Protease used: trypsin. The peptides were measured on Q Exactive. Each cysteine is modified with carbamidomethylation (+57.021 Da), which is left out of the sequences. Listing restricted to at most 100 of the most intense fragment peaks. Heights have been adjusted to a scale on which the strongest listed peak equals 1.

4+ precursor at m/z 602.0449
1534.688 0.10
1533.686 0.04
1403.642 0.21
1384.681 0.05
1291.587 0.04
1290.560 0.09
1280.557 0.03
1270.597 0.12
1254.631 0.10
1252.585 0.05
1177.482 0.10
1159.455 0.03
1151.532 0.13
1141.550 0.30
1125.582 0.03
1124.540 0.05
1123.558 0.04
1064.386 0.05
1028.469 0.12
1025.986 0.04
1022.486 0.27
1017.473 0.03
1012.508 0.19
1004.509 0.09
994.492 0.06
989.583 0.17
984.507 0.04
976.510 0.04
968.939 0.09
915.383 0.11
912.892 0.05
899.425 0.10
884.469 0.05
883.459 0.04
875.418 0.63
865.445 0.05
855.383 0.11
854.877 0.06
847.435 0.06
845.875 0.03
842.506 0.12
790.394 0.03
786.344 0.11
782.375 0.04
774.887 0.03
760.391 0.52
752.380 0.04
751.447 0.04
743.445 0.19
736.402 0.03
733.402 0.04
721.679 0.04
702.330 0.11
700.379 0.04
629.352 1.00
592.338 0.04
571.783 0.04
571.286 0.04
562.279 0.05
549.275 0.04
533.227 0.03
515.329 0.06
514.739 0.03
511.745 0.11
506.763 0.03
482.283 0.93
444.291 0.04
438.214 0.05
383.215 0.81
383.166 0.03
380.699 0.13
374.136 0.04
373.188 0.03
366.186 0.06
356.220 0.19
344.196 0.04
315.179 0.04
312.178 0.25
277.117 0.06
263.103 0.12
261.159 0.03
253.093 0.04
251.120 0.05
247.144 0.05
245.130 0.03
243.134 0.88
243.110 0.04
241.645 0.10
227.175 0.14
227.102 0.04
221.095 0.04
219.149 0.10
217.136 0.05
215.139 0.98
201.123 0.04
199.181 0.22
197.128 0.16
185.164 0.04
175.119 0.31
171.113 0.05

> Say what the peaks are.
175.119 → y1 +R
312.178 → y2 +H
383.215 → y3 +A
482.283 → y4 +V
241.645 → y4^2
629.352 → y5 +F
315.179 → y5^2
760.391 → y6 +M
380.699 → y6^2
875.418 → y7 +D
438.214 → y7^2
1022.486 → y8 +F
511.745 → y8^2
1151.532 → y9 +E
1280.557 → y10 +E
786.344 → y13^2 +GSF
854.877 → y14^2 +H
968.939 → y16^2 +LD
721.679 → y18^3 +LL
243.134 → b2 +IE
356.220 → b3 +L
1125.582 → b10
1254.631 → b11 +E
366.186 → y3-NH3
845.875 → y14-H2O^2
215.139 → a2
171.113 → internal VA
199.181 → internal LL-CO
219.149 → internal FV-CO
227.175 → internal LL
247.144 → internal FV
253.093 → internal DH
263.103 → internal FD
277.117 → internal FE
855.383 → y14^2 iso1

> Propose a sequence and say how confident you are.
IELLLDHGSFEEFDMFVAHR
Confidence in the match: high, 99%

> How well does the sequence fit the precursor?
m/z calculated: 602.0453. Resulting error: -0.7 ppm.